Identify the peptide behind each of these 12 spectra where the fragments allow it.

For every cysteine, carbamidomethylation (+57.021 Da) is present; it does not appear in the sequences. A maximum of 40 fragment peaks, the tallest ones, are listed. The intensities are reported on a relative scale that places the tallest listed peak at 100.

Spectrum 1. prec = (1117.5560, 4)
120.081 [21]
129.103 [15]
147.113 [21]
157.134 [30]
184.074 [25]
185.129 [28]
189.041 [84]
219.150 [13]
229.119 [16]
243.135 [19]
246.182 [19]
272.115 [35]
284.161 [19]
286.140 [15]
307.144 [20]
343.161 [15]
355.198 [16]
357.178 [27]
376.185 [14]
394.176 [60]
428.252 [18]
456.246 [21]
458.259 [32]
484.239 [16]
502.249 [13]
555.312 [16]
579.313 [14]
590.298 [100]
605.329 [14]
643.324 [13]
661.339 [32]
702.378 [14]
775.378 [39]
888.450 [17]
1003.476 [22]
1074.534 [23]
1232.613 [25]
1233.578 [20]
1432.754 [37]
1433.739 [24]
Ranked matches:
1. ELKQM[+15.9949]QKDTDIPGISCGLVNDNNIFEWEVMLMIPDEVK at M+2 (prob. 30%)
2. ELKQMQKDTDIPGISCGLVNDNNIFEWEVM[+15.9949]LMIPDEVK at M+2 (prob. 5%)
3. other (prob. 65%)
The site of the modification is ambiguous.
Annotation (best match): 120.08: Imm-F, 129.10: y1-18, 147.11: y1, 243.14: b2, 246.18: y2, 643.32: y11-18(2+), 1233.58: b10

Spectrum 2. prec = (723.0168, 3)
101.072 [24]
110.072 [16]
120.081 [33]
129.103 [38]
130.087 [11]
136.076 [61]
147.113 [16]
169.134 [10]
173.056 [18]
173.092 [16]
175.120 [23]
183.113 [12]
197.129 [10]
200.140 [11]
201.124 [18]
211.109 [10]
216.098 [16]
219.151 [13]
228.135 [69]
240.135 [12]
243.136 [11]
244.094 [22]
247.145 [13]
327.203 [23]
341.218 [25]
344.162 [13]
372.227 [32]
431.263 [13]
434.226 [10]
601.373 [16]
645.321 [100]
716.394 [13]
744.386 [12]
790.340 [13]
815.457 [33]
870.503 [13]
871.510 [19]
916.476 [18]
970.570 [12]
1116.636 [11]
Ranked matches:
1. DGASMSQIPTYVTAVPNGTEK at M+1 (prob. 90%)
Annotation: 101.07: Imm-Q, 129.10: y1-18, 130.09: y1-17, 136.08: Imm-Y, 147.11: y1, 173.06: b2, 216.10: a3, 244.09: b3, 434.23: y4, 645.32: y6, 744.39: y7, 790.34: b8, 916.48: y9

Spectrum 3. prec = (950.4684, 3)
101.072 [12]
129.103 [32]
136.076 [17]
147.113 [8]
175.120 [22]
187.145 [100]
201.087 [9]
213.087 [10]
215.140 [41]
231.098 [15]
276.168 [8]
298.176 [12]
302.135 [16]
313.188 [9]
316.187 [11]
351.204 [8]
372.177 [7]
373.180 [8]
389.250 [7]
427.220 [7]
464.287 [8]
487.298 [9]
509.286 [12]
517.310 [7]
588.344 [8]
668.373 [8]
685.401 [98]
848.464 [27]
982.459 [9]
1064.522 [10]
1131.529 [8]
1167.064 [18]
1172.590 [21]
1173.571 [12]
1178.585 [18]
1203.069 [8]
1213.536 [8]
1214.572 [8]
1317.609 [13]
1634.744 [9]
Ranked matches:
1. TLTEAAENLRDPDMLNDTYPAQLTR at M+1 (prob. 99%)
Annotation: 101.07: Imm-Q, 136.08: Imm-Y, 175.12: y1, 187.15: a2, 201.09: int. EA, 213.09: int. DP, 215.14: b2, 231.10: int. TE, 276.17: y2, 298.18: b3-18, 302.14: int. TEA, 313.19: int. AQL, 316.19: b3, 389.25: y3, 427.22: b4-18, 517.31: y4, 588.34: y5, 668.37: y6-17, 685.40: y6, 848.46: y7, 1064.52: y9, 1131.53: y19(2+), 1167.06: y20(2+), 1178.59: y10, 1317.61: y23(2+)

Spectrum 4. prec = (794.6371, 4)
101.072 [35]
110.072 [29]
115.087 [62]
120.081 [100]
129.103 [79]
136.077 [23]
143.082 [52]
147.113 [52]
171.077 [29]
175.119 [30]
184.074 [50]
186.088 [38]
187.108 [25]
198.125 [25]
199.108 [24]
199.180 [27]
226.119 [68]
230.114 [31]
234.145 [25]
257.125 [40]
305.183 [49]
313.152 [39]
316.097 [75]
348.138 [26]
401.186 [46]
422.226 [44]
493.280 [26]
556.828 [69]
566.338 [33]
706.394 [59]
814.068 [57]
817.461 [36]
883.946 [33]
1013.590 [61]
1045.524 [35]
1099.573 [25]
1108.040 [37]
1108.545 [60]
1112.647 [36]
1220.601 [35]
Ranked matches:
1. AATSGQAFPQSVFDHWERLPGGSPLDSTSK at M+2 (prob. 85%)
2. other (prob. 15%)
Annotation: 101.07: Imm-Q, 110.07: Imm-H, 115.09: a2, 120.08: Imm-F, 129.10: y1-18, 143.08: b2, 147.11: y1, 226.12: b3-18, 234.15: y2, 257.13: int. GQA, 313.15: b4-18, 422.23: y4, 814.07: y22(3+), 883.95: y16(2+), 1045.52: y11, 1108.04: y20(2+), 1108.55: y20(2+) iso1, 1220.60: y22(2+)

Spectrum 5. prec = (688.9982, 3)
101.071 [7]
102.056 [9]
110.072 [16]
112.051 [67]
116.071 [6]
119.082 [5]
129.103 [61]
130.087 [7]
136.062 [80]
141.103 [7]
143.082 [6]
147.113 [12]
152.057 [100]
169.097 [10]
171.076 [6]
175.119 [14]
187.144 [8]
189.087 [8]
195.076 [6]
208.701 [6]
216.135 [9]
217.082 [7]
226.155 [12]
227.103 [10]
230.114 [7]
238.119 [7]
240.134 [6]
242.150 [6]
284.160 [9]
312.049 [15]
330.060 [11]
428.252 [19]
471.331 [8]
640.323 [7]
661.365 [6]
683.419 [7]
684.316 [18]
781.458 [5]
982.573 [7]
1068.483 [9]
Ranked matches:
1. KEAEPEPASEVASTS[+79.9663]PVKK at M+1 (prob. 30%)
2. KEAEPEPASEVAS[+79.9663]TSPVKK at M+1 (prob. 20%)
3. KEAEPEPASEVAST[+79.9663]SPVKK at M+1 (prob. 5%)
4. other (prob. 45%)
The site of the modification is ambiguous.
Annotation (best match): 102.06: Imm-E, 129.10: y1-18, 130.09: y1-17, 147.11: y1, 240.13: b2-18, 471.33: y4, 684.32: b6, 1068.48: b10

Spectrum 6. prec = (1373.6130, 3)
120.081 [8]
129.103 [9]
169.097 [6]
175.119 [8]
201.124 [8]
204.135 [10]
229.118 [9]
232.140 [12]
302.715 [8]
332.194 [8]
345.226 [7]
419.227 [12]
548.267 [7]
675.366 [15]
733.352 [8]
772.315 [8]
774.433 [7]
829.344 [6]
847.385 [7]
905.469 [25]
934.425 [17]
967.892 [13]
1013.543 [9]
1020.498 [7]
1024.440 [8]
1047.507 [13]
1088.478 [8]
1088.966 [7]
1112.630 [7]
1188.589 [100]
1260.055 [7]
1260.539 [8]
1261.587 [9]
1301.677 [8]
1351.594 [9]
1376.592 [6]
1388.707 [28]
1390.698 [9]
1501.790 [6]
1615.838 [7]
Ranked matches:
1. SDS[+79.9663]DAASRGPPTHDENGEEIQTQNISIPADMVGCIIGR at M+1 (prob. 35%)
2. S[+79.9663]DSDAASRGPPTHDENGEEIQTQNISIPADMVGCIIGR at M+1 (prob. 25%)
3. SDSDAAS[+79.9663]RGPPTHDENGEEIQTQNISIPADMVGCIIGR at M+1 (prob. 25%)
4. other (prob. 15%)
The site of the modification is ambiguous.
Annotation (best match): 169.10: int. PA, 175.12: y1, 201.12: int. IS, 232.14: y2, 345.23: y3, 675.37: y6, 772.32: b8-98, 774.43: y7, 829.34: b9-98, 905.47: y8, 967.89: b19-98(2+), 1020.50: y9, 1024.44: b20-98(2+), 1088.48: b21-98(2+), 1188.59: y11, 1260.06: b24-98(2+), 1301.68: y12, 1376.59: b14-98, 1388.71: y13, 1501.79: y14, 1615.84: y15

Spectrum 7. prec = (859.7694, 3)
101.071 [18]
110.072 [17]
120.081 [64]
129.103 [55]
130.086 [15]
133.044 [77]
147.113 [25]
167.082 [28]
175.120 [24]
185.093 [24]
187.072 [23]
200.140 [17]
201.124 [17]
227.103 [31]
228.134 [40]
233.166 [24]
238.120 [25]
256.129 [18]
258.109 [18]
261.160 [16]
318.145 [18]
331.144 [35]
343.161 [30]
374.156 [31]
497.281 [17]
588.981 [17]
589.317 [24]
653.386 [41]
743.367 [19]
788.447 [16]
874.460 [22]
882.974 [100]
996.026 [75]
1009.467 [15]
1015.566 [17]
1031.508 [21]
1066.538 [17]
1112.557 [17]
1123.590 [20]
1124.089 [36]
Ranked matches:
1. LGCPSAPEPPIKVFDEADRPQPR at M+1 (prob. 90%)
Annotation: 101.07: Imm-Q, 120.08: Imm-F, 133.04: Imm-C(cam), 175.12: y1, 238.12: int. PSA-18, 256.13: int. PSA, 331.14: b3, 497.28: y4, 653.39: y5, 874.46: y15-17(2+), 882.97: y15(2+), 996.03: y17(2+), 1031.51: b19-18(2+), 1066.54: y19-17(2+), 1123.59: y20(2+), 1124.09: y20(2+) iso1

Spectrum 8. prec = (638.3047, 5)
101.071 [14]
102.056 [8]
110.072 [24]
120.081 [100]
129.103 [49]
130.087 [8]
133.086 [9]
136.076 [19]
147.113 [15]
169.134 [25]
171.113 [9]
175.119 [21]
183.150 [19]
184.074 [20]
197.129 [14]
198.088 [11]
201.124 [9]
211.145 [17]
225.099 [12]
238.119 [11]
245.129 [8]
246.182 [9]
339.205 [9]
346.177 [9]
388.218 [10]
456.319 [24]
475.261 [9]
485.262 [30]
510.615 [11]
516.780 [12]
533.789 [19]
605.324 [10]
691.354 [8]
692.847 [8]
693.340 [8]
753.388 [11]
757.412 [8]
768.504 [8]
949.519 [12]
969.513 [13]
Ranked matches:
1. KLGHSEFGLPIQSAAPS[+79.9663]TPGT[+79.9663]PVDSTFKR at M+2 (prob. 30%)
2. KLGHSEFGLPIQSAAPST[+79.9663]PGT[+79.9663]PVDSTFKR at M+2 (prob. 25%)
3. KLGHSEFGLPIQS[+79.9663]AAPSTPGT[+79.9663]PVDSTFKR at M+2 (prob. 10%)
4. KLGHSEFGLPIQSAAPS[+79.9663]T[+79.9663]PGTPVDSTFKR at M+2 (prob. 5%)
5. other (prob. 30%)
The site of the modification is ambiguous.
Annotation (best match): 101.07: Imm-Q, 102.06: Imm-E, 110.07: Imm-H, 120.08: Imm-F, 175.12: y1, 339.21: int. PIQ, 475.26: y8(2+), 485.26: b9(2+), 516.78: y9-98(2+), 533.79: b10(2+), 693.34: y12(2+), 753.39: y6, 949.52: y8, 969.51: b9

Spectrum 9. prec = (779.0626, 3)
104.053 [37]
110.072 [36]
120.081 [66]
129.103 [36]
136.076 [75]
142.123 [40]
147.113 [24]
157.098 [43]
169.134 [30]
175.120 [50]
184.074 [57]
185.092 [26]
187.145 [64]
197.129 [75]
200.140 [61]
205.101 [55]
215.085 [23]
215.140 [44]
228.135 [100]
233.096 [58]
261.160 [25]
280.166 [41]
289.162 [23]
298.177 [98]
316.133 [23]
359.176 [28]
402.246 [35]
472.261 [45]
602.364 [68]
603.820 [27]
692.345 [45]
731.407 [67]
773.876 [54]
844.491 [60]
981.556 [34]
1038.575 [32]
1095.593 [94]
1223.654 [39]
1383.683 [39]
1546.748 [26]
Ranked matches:
1. LTTMLNIYCQGGHLESLLNR at M+2 (prob. 90%)
2. LTTMLN[+0.9840]IYCQGGHLESLLNR at M+1 (prob. 10%)
The 1 Da shift has two readings: isotope or deamidation.
Annotation (best match): 104.05: Imm-M, 110.07: Imm-H, 136.08: Imm-Y, 175.12: y1, 187.15: a2, 197.13: b2-18, 200.14: int. LN-28, 205.10: int. TM-28, 215.09: int. TM-18, 215.14: b2, 228.14: int. LN, 233.10: int. TM, 289.16: y2, 298.18: b3-18, 359.18: int. MLN, 402.25: y3, 472.26: int. MLNI, 602.36: y5, 603.82: y11-17(2+), 692.35: y12(2+), 731.41: y6, 773.88: y13(2+), 844.49: y7, 981.56: y8, 1038.58: y9, 1095.59: y10, 1223.65: y11, 1383.68: y12, 1546.75: y13

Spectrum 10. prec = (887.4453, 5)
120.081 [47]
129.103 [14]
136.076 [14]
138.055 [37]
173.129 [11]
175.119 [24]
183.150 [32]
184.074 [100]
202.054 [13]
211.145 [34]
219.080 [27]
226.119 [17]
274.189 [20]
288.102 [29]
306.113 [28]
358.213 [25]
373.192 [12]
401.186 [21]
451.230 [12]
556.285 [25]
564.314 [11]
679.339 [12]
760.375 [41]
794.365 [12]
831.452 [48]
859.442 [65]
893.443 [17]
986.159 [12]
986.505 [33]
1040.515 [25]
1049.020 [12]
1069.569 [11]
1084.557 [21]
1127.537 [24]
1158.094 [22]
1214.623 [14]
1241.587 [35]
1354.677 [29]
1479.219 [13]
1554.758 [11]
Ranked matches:
1. RNAVDFGVPLFMEPQTAMLFAQCMAEKLPRPEGIPSEVR at M+1 (prob. 75%)
2. RNAVDFGVPLFMEPQ[+0.9840]TAMLFAQCMAEKLPRPEGIPSEVR (prob. 15%)
The 1 Da shift has two readings: isotope or deamidation.
Annotation (best match): 120.08: Imm-F, 175.12: y1, 274.19: y2, 358.21: int. PLF, 556.29: b5, 760.38: b7, 831.45: a8, 859.44: b8, 893.44: b16-17(2+), 986.16: y26(3+), 1040.52: y18-17(2+), 1049.02: y18(2+), 1069.57: b10, 1084.56: y19(2+), 1158.09: y20(2+), 1214.62: y21(2+)

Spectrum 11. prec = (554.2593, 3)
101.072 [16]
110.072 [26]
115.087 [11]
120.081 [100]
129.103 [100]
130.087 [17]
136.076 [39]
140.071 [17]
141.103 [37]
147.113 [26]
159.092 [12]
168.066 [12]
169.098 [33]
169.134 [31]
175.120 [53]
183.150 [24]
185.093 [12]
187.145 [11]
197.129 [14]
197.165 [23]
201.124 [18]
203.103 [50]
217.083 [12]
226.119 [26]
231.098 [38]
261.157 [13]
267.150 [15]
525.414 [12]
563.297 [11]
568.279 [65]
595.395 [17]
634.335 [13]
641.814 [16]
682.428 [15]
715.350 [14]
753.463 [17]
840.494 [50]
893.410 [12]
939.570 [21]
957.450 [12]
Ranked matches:
1. TEFFPQYSEAERR at M+1 (prob. 80%)
2. other (prob. 20%)
Annotation: 101.07: Imm-Q, 120.08: Imm-F, 136.08: Imm-Y, 175.12: y1, 203.10: a2, 231.10: b2, 568.28: y9(2+), 641.81: y10(2+), 715.35: y11(2+), 893.41: y7-17

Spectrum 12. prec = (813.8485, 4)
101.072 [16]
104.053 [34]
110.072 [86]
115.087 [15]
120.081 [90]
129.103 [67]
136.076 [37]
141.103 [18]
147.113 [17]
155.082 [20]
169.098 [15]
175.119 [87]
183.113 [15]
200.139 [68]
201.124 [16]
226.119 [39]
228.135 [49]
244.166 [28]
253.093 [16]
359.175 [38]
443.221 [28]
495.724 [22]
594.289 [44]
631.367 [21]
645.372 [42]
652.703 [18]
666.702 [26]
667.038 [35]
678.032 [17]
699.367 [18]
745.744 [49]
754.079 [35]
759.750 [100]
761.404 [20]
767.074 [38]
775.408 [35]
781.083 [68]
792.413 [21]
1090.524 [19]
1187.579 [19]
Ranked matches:
1. NLMAPGAMGS[+79.9663]GYSHN[+0.9840]GSGFFPPQVHADHMR at M+1 (prob. 35%)
2. NLMAPGAMGSGYSHNGS[+79.9663]GFFPPQVHADHMR at M+2 (prob. 5%)
3. NLMAPGAMGSGYS[+79.9663]HNGSGFFPPQVHADHMR at M+2 (prob. 5%)
4. NLMAPGAMGS[+79.9663]GYSHNGSGFFPPQVHADHMR at M+2 (prob. 5%)
5. other (prob. 50%)
Annotation (best match): 101.07: Imm-Q, 104.05: Imm-M, 110.07: Imm-H, 120.08: Imm-F, 136.08: Imm-Y, 141.10: int. AP-28, 155.08: int. PG, 169.10: int. AP, 175.12: y1, 200.14: a2, 226.12: int. PQ, 228.14: b2, 253.09: int. HN[+0.9840], 359.18: b3, 443.22: y3, 594.29: y10(2+), 1090.52: y9, 1187.58: y10

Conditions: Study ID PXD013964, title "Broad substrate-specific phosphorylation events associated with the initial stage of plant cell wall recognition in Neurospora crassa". Derived from Neurospora crassa. enzyme=trypsin. Recorded on Q Exactive.